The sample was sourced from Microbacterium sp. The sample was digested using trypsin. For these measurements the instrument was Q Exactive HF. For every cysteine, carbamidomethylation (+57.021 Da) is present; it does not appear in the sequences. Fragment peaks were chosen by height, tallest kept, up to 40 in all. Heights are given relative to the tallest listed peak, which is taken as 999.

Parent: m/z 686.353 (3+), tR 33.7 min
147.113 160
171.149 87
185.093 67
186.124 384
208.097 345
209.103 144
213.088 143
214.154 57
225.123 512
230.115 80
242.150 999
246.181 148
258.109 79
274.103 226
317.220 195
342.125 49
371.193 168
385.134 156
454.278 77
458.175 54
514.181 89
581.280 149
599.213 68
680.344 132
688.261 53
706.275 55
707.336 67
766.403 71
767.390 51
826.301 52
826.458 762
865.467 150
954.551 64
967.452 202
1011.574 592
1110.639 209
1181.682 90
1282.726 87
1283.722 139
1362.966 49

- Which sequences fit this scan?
  LQETGDMTAVGKPFQHAVK [very strong]

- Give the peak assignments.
  y1 = 147.113, y2 = 246.181, y3 = 317.220, y4 = 454.278, y7 = 826.458, y8 = 954.551, y9 = 1011.574, y10 = 1110.639, y11 = 1181.682, y12 = 1282.726, b2 = 242.150, b3 = 371.193, b2-17 = 225.123, a2 = 214.154, int(GK) = 186.124, int(HA) = 209.103, int(QE-28) = 230.115, int(QE) = 258.109, int(TGD) = 274.103, int(PFQHA) = 581.280